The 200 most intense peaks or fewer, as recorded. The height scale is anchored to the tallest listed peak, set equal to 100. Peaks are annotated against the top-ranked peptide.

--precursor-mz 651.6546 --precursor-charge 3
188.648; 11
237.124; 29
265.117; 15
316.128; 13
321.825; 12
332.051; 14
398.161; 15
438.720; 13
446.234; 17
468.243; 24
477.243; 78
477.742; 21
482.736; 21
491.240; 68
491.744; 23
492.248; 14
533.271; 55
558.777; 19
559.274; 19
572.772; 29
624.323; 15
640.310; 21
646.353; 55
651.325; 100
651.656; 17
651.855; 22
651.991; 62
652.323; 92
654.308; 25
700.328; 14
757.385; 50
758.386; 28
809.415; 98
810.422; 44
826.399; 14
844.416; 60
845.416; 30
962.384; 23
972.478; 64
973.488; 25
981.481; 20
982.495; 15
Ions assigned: 446.234 y4 | 533.271 y5 | 646.353 y6 | 809.415 y7 | 972.478 y8 | 757.385 b7 | 844.416 b8 | 981.481 b9 | 491.240 b9^2+ | 572.772 b10^2+ | 654.308 b11^2+ | 826.399 b8-H2O | 651.656 parent^3+ | 491.744 b9^2+ 13C | 492.248 b9^2+ 13C2 | 758.386 b7 13C | 810.422 y7 13C | 845.416 b8 13C | 973.488 y8 13C
Plausible peptides:
1. IRLGDSDSHYYISPSSR: 90%
Modified residues: none | Mass error: +1.6 ppm | Intensity explained: 52% | Protein match: Guanine nucleotide exchange factor for Rab-3A (Rab3il1, Q8VDV3) | Organism: Mus musculus | Neutral mass: 1951.942 Da | Residues the ladder does not order: I1-D7, P14-R17

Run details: Sample from Mus musculus. The digest was prepared with trypsin. Recorded with HCD fragmentation (instrument: Orbitrap Exploris 480).